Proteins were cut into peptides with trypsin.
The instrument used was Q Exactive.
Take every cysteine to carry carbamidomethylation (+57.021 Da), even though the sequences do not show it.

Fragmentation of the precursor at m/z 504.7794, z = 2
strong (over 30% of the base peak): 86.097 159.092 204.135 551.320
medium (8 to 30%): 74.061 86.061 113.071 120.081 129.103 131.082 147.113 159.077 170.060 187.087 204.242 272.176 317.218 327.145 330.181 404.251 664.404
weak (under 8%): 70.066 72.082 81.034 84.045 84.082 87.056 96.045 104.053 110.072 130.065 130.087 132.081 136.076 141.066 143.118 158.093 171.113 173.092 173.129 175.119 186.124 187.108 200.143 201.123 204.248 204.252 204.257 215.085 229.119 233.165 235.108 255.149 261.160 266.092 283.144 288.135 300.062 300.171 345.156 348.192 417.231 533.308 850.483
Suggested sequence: GTWLFSIGK (99%)
PTMs: none | Calculated mass: 1007.5440 Da | Error: +0.2 ppm | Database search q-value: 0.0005 | Precursor neutral mass: 1007.544 Da
Annotated peaks: 147.113 = y1+, 204.135 = y2+, 317.218 = y3+, 404.251 = y4+, 551.320 = y5+, 664.404 = y6+, 850.483 = y7+, 159.077 = b2+, 345.156 = b3+, 129.103 = y1-H2O+, 130.087 = y1-NH3+, 186.124 = y2-H2O+, 187.108 = y2-NH3+, 533.308 = y5-H2O+, 417.231 = y7-NH3++, 141.066 = b2-H2O+, 327.145 = b3-H2O+, 131.082 = a2+, 143.118 = int. IG-CO, 171.113 = int. IG, 173.129 = int. SI-CO, 201.123 = int. SI, 233.165 = int. LF-CO, 235.108 = int. FS, 261.160 = int. LF, 272.176 = int. WL-CO, 288.135 = int. TW, 300.171 = int. WL, 330.181 = int. LFS-H2O, 348.192 = int. LFS, 74.061 = immonium T, 84.082 = immonium K-NH3, 86.097 = immonium L/I, 120.081 = immonium F, 159.092 = immonium W